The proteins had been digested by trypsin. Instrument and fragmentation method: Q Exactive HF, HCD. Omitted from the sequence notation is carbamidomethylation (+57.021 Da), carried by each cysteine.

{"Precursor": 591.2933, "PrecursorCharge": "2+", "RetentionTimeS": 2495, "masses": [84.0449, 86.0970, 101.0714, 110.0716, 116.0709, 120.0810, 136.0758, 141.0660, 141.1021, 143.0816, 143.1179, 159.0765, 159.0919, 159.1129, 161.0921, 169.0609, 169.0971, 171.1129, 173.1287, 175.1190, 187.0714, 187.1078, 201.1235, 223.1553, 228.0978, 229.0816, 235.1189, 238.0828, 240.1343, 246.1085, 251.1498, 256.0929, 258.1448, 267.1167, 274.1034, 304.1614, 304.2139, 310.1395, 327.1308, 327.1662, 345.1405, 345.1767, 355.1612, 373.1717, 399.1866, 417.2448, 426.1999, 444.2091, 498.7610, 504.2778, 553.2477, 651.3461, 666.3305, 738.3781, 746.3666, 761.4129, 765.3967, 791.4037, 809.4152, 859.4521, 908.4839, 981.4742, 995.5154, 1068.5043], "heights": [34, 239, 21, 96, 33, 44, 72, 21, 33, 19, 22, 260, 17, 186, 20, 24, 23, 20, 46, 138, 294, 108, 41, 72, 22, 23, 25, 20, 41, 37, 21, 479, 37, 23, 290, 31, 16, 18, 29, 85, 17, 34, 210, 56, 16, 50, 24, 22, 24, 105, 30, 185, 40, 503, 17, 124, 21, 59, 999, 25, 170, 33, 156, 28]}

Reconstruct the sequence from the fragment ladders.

Neutral mass 1180.572 Da (precursor m/z 591.2933, 2+).

y ladder (C-terminus first), start = water + proton (19.018):
y1 175.1190: +156.1012 = R
y2 304.1614: +129.0424 = E
y3 417.2448: +113.0834 = L/I
y4 504.2778: +87.0330 = S
y5 651.3461: +147.0683 = F
y6 738.3781: +87.0320 = S
y7 809.4152: +71.0371 = A
y8 908.4839: +99.0687 = V
y9 995.5154: +87.0315 = S
Taking the last y ion from MH+ leaves 186.06 = a gap, perhaps W, or A + D, or E + G

Beginning at a proton (1.007), read the b ions from the N-terminus:
b 187.0714: +186.0641 = a gap, perhaps W, or A + D, or E + G
b 274.1034: +87.0320 = S
b 373.1717: +99.0683 = V
b 444.2091: +71.0374 = A

Together the steps give [186.0641]SVASFSLER, with each open stretch written as its mass. Each L may be isoleucine.

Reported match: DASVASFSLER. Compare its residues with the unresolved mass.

- DA: calculated 186.064, observed 186.0641
Calculated mass 1180.572 Da; observed 1180.572 Da.

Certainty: 99%
What each peak is: 84.0449 E-H2O immonium; 86.0970 L/I immonium; 120.0810 F immonium; 143.1179 int(VA-CO); 159.0765 a2; 159.1129 int(SV-CO); 169.0609 b2-H2O; 169.0971 int(SV-H2O); 171.1129 int(VA); 173.1287 int(SL-CO); 175.1190 y1; 187.0714 b2; 187.1078 int(SV); 201.1235 int(SL); 240.1343 int(ASV-H2O); 246.1085 a3; 256.0929 b3-H2O; 258.1448 int(ASV); 274.1034 b3; 304.1614 y2; 345.1767 a4; 355.1612 b4-H2O; 373.1717 b4; 417.2448 y3; 426.1999 b5-H2O; 444.2091 b5; 504.2778 y4; 651.3461 y5; 738.3781 y6; 791.4037 y7-H2O; 809.4152 y7; 908.4839 y8; 995.5154 y9